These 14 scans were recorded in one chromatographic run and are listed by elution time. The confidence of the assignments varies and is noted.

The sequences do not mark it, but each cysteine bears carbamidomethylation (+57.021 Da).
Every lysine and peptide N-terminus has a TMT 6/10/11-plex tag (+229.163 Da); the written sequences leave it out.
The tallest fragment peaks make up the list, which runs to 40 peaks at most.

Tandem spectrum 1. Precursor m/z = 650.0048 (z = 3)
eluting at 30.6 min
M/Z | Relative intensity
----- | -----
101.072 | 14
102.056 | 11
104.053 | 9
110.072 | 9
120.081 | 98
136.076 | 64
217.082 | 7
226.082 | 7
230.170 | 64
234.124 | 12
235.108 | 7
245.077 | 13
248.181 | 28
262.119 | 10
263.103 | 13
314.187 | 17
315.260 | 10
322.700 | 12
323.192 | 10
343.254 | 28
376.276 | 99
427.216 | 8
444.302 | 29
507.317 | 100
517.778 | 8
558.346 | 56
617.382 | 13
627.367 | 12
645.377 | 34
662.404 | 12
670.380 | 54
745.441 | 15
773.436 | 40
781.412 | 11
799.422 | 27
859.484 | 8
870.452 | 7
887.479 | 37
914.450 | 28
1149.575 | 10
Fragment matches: [(376.276, "y1 +K"), (507.317, "y2 +M"), (670.380, "y3 +Y"), (799.422, "y4 +E"), (914.450, "y5 +D"), (343.254, "b1 +L"), (444.302, "b2 +T"), (558.346, "b3 +N"), (645.377, "b4 +S"), (773.436, "b5 +Q"), (887.479, "b6 +N"), (1149.575, "b8 +FD"), (781.412, "y4-H2O"), (627.367, "b4-H2O"), (870.452, "b6-NH3"), (315.260, "a1"), (617.382, "a4"), (745.441, "a5"), (859.484, "a6"), (217.082, "int. DE-CO"), (234.124, "int. NF-CO"), (235.108, "int. FD-CO"), (245.077, "int. DE"), (262.119, "int. NF"), (263.103, "int. FD"), (101.072, "Imm-Q"), (102.056, "Imm-E"), (104.053, "Imm-M"), (120.081, "Imm-F"), (136.076, "Imm-Y"), (230.170, "tag ion")]
Leading candidate: LTNSQNFDEYMK
Match confidence: very strong
Other contenders: nothing close

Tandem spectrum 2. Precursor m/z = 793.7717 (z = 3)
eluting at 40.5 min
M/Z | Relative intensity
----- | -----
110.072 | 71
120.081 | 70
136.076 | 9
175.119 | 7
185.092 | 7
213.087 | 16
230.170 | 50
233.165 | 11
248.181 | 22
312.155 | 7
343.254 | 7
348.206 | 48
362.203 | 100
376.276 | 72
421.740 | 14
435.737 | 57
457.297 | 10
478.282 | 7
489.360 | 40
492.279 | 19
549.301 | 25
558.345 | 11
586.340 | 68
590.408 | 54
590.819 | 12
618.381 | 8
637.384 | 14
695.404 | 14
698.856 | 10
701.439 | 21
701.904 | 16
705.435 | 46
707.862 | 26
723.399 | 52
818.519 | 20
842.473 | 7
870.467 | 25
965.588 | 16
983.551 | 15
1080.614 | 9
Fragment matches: [(376.276, "y1 +K"), (489.360, "y2 +I"), (590.408, "y3 +T"), (705.435, "y4 +D"), (818.519, "y5 +L"), (965.588, "y6 +F"), (1080.614, "y7 +D"), (343.254, "b1 +L"), (457.297, "b2 +N"), (586.340, "b3 +E"), (723.399, "b4 +H"), (362.203, "b4++"), (870.467, "b5 +F"), (435.737, "b5++"), (983.551, "b6 +L"), (492.279, "b6++"), (549.301, "b7++ +N"), (707.862, "b10++ +TTD"), (590.819, "b8-H2O++"), (698.856, "b10-H2O++"), (558.345, "a3"), (695.404, "a4"), (842.473, "a5"), (110.072, "Imm-H"), (120.081, "Imm-F"), (230.170, "tag ion")]
Leading candidate: LNEHFLNTTDFLDTIK
Match confidence: very strong
Other contenders: nothing close

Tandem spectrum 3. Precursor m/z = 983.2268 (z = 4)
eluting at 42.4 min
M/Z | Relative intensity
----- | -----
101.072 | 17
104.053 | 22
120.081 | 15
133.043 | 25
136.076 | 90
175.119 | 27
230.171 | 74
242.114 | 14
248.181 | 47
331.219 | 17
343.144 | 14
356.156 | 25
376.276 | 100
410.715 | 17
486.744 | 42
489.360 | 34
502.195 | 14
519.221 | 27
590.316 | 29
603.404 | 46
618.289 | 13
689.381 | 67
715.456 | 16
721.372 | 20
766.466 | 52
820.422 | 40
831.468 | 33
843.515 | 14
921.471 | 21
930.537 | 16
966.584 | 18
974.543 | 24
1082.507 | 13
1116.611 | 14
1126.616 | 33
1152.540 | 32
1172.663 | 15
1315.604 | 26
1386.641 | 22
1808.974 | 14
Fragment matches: [(376.276, "y1 +K"), (489.360, "y2 +L"), (603.404, "y3 +N"), (766.466, "y4 +Y"), (966.584, "y6 +SI"), (1126.616, "y7 +C"), (590.316, "b3 +SSW"), (689.381, "b4 +V"), (820.422, "b5 +M"), (921.471, "b6 +T"), (1152.540, "b8 +CA"), (1315.604, "b9 +Y"), (1386.641, "b10 +A"), (242.114, "int. PSG"), (356.156, "int. PSGN"), (519.221, "int. PSGNY"), (618.289, "int. PSGNYV"), (104.053, "Imm-M"), (133.043, "Imm-C(cam)"), (136.076, "Imm-Y"), (230.171, "tag ion")]
Leading candidate: SSWVMTCAYAPSGNYVACGGLDNICSIYNLK
Match confidence: strong
Other contenders: nothing close

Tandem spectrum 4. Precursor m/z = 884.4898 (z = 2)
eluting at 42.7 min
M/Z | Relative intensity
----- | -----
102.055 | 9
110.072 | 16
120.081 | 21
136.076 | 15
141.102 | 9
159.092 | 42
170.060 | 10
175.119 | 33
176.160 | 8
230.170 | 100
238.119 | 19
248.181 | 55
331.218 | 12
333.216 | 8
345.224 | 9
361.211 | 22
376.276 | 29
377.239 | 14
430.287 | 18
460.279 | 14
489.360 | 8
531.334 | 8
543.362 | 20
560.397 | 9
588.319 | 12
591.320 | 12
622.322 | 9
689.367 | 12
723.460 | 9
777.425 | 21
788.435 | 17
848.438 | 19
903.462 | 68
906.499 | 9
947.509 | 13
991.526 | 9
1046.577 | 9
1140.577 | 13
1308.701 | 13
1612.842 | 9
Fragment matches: [(175.119, "y1 +R"), (345.224, "y3 +AV"), (543.362, "y5 +VV"), (1308.701, "y12"), (361.211, "b1 +M"), (460.279, "b2 +V"), (591.320, "b3 +M"), (906.499, "b6 +TLT"), (333.216, "a1"), (120.081, "Imm-F"), (230.170, "tag ion")]
Leading candidate: MVMTLTFGDVVAVR
Match confidence: very strong
Other contenders: nothing close
Likely interfering peptide: TVTAMDVVYALK (2+, m/z 885.02): y1 376.276, b2 430.287, y2 489.360, b3 531.334, y3 560.397, y4 723.460, b6 848.438, b7 947.509, b8 1046.577

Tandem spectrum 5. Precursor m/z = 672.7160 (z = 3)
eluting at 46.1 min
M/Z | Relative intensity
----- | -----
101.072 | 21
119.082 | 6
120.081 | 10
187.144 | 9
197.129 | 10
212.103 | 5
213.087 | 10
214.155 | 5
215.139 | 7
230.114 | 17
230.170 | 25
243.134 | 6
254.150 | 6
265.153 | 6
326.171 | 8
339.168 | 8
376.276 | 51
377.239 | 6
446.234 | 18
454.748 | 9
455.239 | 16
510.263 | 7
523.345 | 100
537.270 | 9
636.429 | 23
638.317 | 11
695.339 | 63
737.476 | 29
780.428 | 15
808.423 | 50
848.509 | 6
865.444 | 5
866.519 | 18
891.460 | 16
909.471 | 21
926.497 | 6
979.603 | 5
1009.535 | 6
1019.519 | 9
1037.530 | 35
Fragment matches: [(376.276, "y1 +K"), (523.345, "y2 +F"), (636.429, "y3 +L"), (737.476, "y4 +T"), (866.519, "y5 +E"), (979.603, "y6 +I"), (377.239, "b1 +F"), (537.270, "b2 +C"), (638.317, "b3 +T"), (695.339, "b4 +G"), (808.423, "b5 +L"), (909.471, "b6 +T"), (1037.530, "b7 +Q"), (848.509, "y5-H2O"), (891.460, "b6-H2O"), (1019.519, "b7-H2O"), (780.428, "a5"), (1009.535, "a7"), (187.144, "int. LT-CO"), (197.129, "int. LT-H2O"), (212.103, "int. TQ-H2O"), (215.139, "int. LT"), (230.114, "int. TQ"), (243.134, "int. IE"), (101.072, "Imm-Q"), (120.081, "Imm-F"), (230.170, "tag ion")]
Leading candidate: FCTGLTQIETLFK
Match confidence: very strong
Other contenders: nothing close

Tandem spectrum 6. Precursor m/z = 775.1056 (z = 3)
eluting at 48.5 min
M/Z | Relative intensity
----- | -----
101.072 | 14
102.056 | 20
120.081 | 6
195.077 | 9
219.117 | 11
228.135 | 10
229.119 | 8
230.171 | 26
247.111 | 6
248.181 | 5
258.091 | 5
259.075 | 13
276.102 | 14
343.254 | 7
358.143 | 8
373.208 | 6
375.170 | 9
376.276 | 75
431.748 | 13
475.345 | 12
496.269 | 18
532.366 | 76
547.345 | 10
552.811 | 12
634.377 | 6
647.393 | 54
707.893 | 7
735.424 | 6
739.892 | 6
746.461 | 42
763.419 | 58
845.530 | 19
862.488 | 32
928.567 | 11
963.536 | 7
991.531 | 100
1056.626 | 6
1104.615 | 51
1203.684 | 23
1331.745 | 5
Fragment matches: [(376.276, "y1 +K"), (475.345, "y2 +V"), (532.366, "y3 +G"), (647.393, "y4 +D"), (746.461, "y5 +V"), (845.530, "y6 +V"), (343.254, "b1 +L"), (547.345, "b3 +GF"), (634.377, "b4 +S"), (763.419, "b5 +E"), (862.488, "b6 +V"), (991.531, "b7 +E"), (1104.615, "b8 +L"), (1203.684, "b9 +V"), (1331.745, "b10 +Q"), (928.567, "y7-CH4SO"), (1056.626, "y8-CH4SO"), (735.424, "a5"), (963.536, "a7"), (219.117, "int. M(+15.99)V-CO"), (228.135, "int. VQ"), (229.119, "int. EV"), (247.111, "int. M(+15.99)V"), (276.102, "int. QM(+15.99)"), (375.170, "int. VQM(+15.99)"), (101.072, "Imm-Q"), (102.056, "Imm-E"), (120.081, "Imm-F"), (230.171, "tag ion")]
Leading candidate: LGFSEVELVQM(+15.99)VVDGVK
Match confidence: very strong
Other contenders: nothing close

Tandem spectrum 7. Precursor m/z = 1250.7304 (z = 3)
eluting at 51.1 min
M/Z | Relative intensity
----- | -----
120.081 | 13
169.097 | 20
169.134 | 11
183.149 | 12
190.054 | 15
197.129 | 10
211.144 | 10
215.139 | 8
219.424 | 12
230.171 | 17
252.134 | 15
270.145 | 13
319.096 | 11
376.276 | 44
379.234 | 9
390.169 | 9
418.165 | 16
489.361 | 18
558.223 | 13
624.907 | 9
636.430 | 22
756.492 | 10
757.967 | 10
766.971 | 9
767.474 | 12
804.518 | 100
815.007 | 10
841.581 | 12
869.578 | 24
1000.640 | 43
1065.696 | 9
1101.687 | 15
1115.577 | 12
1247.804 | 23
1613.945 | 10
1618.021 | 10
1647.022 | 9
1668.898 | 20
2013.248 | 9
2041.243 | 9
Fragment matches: [(376.276, "y1 +K"), (489.361, "y2 +L"), (636.430, "y3 +F"), (804.518, "y5 +PA"), (1000.640, "y7 +PV"), (1101.687, "y8 +T"), (756.492, "b5"), (869.578, "b6 +L"), (1065.696, "b8 +PV"), (1247.804, "b10-H3PO4"), (766.971, "b13-H3PO4++"), (841.581, "a6"), (169.097, "int. PA"), (169.134, "int. PV-CO"), (183.149, "int. LP-CO"), (197.129, "int. PV"), (211.144, "int. LP"), (215.139, "int. TL"), (252.134, "int. PAT-H2O"), (270.145, "int. PAT"), (379.234, "int. PLPA"), (120.081, "Imm-F"), (230.171, "tag ion"), (767.474, "b13-H3PO4++ 13C")]
Leading candidate: RLGSLLPVLS(+79.97)PTSLPSPLPATLETPVPAFLK
Match confidence: moderate
Other contenders: RLGSLLPVLSPTS(+79.97)LPSPLPATLETPVPAFLK - very weak
Positional isomers that this scan does not fully resolve.

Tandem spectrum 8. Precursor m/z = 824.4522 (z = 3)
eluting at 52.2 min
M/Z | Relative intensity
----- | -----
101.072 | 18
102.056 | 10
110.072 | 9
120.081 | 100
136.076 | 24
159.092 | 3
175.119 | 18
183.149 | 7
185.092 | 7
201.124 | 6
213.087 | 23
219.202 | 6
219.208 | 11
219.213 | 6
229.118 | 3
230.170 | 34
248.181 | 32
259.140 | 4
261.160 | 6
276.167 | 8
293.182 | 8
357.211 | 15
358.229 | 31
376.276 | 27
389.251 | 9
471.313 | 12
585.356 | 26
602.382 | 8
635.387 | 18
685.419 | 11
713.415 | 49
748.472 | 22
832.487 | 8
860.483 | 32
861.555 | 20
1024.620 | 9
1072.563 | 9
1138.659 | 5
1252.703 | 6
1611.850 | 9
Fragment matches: [(175.119, "y1 +R"), (276.167, "y2 +T"), (389.251, "y3 +L"), (635.387, "y5 +FV"), (748.472, "y6 +I"), (861.555, "y7 +L"), (1024.620, "y8 +Y"), (1138.659, "y9 +N"), (1252.703, "y10 +N"), (1611.850, "y13 +PDF"), (358.229, "b1 +Q"), (471.313, "b2 +L"), (585.356, "b3 +N"), (713.415, "b4 +Q"), (860.483, "b5 +F"), (1072.563, "b7 +PD"), (259.140, "y2-NH3"), (685.419, "a4"), (832.487, "a5"), (185.092, "int. PD-CO"), (213.087, "int. PD"), (261.160, "int. IF"), (101.072, "Imm-Q"), (120.081, "Imm-F"), (136.076, "Imm-Y"), (230.170, "tag ion")]
Leading candidate: QLNQFPDFNNYLIFVLTR
Match confidence: very strong
Other contenders: nothing close

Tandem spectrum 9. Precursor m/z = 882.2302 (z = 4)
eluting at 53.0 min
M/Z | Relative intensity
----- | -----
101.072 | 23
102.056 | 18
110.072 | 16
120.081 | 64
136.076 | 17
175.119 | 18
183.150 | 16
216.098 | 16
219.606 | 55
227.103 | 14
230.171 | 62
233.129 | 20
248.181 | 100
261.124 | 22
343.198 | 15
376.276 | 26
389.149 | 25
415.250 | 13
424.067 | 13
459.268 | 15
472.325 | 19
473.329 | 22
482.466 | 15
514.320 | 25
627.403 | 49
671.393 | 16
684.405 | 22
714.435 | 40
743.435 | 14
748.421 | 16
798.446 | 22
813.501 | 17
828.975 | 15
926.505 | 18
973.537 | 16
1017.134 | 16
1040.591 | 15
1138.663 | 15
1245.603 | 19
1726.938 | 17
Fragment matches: [(175.119, "y1 +R"), (472.325, "y4 +LAL"), (684.405, "y6 +PD"), (798.446, "y7 +N"), (926.505, "y8 +Q"), (1138.663, "y10 +VL"), (1726.938, "y15"), (415.250, "b2 +GQ"), (514.320, "b3 +V"), (627.403, "b4 +L"), (714.435, "b5 +S"), (813.501, "b6 +V"), (973.537, "b7 +C"), (389.149, "int. CVE"), (101.072, "Imm-Q"), (102.056, "Imm-E"), (136.076, "Imm-Y"), (230.171, "tag ion")]
Leading candidate: GQVLSVCVEEENIIPYITNVLQNPDLALR
Match confidence: strong
Other contenders: nothing close

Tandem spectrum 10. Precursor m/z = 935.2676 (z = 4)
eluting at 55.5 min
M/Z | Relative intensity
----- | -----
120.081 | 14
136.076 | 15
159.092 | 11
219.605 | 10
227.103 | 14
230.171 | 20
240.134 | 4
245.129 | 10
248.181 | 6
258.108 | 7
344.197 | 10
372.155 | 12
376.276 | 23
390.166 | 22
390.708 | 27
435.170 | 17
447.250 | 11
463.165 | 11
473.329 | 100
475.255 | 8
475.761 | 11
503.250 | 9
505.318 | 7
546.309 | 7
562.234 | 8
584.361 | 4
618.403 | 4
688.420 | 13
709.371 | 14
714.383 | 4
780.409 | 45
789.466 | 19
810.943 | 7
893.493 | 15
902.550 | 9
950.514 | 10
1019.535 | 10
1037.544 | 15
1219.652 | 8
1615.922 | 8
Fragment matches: [(376.276, "y1 +K"), (473.329, "y2 +P"), (688.420, "y4 +SQ"), (789.466, "y5 +T"), (902.550, "y6 +I"), (1615.922, "y12"), (546.309, "b4"), (709.371, "b5 +Y"), (780.409, "b6 +A"), (893.493, "b7 +L"), (950.514, "b8 +G"), (1037.544, "b9 +S"), (584.361, "y3-NH3"), (1019.535, "b9-H2O"), (1219.652, "b11-H2O"), (227.103, "int. PE"), (245.129, "int. PF"), (258.108, "int. QE"), (344.197, "int. PFV"), (372.155, "int. PEY-H2O"), (390.166, "int. PEY"), (503.250, "int. LPEY"), (714.383, "int. PFVLQE"), (120.081, "Imm-F"), (136.076, "Imm-Y"), (230.171, "tag ion")]
Leading candidate: SAASYALGSISVGNLPEYLPFVLQEITSQPK
Match confidence: strong
Other contenders: nothing close

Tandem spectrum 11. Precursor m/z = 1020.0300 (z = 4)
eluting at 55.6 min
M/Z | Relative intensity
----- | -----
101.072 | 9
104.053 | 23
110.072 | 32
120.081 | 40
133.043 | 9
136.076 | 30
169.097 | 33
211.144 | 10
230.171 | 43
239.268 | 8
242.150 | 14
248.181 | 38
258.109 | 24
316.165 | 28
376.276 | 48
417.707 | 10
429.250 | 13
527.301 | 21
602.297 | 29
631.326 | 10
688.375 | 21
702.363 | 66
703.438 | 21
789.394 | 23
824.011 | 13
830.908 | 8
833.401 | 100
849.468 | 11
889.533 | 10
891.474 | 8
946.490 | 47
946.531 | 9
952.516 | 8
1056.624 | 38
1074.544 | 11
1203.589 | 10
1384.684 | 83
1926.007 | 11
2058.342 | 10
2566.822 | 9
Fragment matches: [(688.375, "y6"), (1384.684, "y12"), (1926.007, "y17"), (631.326, "b4"), (702.363, "b5 +A"), (833.401, "b6 +M"), (946.490, "b7 +L"), (1074.544, "b8 +Q"), (1203.589, "b9 +E"), (169.097, "int. PA"), (211.144, "int. LP"), (242.150, "int. LQ"), (258.109, "int. QE"), (316.165, "int. PAF"), (429.250, "int. LPAF"), (101.072, "Imm-Q"), (104.053, "Imm-M"), (120.081, "Imm-F"), (136.076, "Imm-Y"), (230.171, "tag ion")]
Leading candidate: NSEAAMLQELNFGAYLGLPAFLLPLNQEDNTNLAR
Match confidence: strong
Other contenders: nothing close

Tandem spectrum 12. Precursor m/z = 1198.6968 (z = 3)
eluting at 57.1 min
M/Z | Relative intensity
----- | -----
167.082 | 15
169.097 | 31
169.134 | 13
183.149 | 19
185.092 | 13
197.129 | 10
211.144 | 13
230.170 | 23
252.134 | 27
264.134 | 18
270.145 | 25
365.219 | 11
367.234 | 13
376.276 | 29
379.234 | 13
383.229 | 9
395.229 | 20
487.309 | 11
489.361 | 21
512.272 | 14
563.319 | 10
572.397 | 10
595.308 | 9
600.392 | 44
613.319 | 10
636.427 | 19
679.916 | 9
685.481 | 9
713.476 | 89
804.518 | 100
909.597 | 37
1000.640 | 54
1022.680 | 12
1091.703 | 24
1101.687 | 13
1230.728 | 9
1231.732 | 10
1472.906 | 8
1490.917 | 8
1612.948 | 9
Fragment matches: [(376.276, "y1 +K"), (489.361, "y2 +L"), (636.427, "y3 +F"), (804.518, "y5 +PA"), (1000.640, "y7 +PV"), (1101.687, "y8 +T"), (1230.728, "y9 +E"), (1612.948, "y13"), (487.309, "b3 +LGS"), (600.392, "b4 +L"), (713.476, "b5 +L"), (909.597, "b7 +PV"), (1022.680, "b8 +L"), (1091.703, "b9-H3PO4"), (572.397, "a4"), (685.481, "a5"), (167.082, "int. PS-H2O"), (169.097, "int. PA"), (169.134, "int. PV-CO"), (183.149, "int. LP-CO"), (185.092, "int. PS"), (197.129, "int. PV"), (211.144, "int. LP"), (252.134, "int. PAT-H2O"), (270.145, "int. PAT"), (365.219, "int. PVPA"), (379.234, "int. PLPA"), (383.229, "int. LPAT"), (395.229, "int. LPSP"), (512.272, "int. PATLE"), (563.319, "int. PSPLPA"), (613.319, "int. PATLET"), (230.170, "tag ion"), (1231.732, "y9 13C")]
Leading candidate: LGSLLPVLS(+79.97)PTSLPSPLPATLETPVPAFLK
Match confidence: moderate
Other contenders: LGSLLPVLSPTSLPS(+79.97)PLPATLETPVPAFLK - very weak
Positional isomers that this scan does not fully resolve.

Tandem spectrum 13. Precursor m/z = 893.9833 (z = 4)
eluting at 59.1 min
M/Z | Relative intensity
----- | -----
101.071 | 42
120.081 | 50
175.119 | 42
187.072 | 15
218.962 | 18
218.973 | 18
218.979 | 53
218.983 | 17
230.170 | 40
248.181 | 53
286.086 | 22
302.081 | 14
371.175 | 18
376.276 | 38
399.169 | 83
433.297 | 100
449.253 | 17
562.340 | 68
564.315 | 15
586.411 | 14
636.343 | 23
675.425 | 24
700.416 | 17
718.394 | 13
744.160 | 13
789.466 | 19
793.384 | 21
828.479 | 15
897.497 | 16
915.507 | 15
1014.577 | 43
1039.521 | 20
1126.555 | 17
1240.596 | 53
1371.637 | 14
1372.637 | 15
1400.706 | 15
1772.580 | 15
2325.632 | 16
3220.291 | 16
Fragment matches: [(376.276, "y1 +K"), (433.297, "y2 +G"), (562.340, "y3 +E"), (675.425, "y4 +L"), (789.466, "y5 +N"), (700.416, "b5"), (828.479, "b6 +Q"), (915.507, "b7 +S"), (1014.577, "b8 +V"), (564.315, "y8-H2O++"), (897.497, "b7-H2O"), (101.071, "Imm-Q"), (230.170, "tag ion")]
Leading candidate: AIAQSQSVQESLESLLQSIGEVEQNLEGK
Match confidence: strong
Other contenders: nothing close

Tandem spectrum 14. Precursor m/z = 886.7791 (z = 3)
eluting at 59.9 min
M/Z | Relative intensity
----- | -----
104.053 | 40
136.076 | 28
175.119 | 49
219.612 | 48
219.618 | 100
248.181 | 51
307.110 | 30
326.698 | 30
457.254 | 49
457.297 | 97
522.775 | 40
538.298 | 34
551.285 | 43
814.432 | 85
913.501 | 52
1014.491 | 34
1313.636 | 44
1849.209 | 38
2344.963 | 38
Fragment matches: [(175.119, "y1 +R"), (538.298, "y4 +YTV"), (1014.491, "y8"), (1313.636, "y11 +LGE"), (457.297, "b3 +AGV"), (814.432, "b6 +PME"), (913.501, "b7 +V"), (104.053, "Imm-M"), (136.076, "Imm-Y")]
Leading candidate: AGVPMEVMGLMLGEFVDDYTVR
Match confidence: strong
Other contenders: nothing close

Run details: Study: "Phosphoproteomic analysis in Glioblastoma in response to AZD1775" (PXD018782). Source organism: Homo sapiens. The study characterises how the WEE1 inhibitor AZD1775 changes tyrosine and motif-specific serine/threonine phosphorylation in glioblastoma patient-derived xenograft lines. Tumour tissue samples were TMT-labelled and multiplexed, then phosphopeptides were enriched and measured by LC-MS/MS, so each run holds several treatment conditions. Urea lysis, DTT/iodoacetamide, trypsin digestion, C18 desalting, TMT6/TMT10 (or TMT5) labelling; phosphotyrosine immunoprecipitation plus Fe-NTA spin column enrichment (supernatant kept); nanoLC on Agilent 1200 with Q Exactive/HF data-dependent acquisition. The digestion used trypsin. Dissociation method: HCD.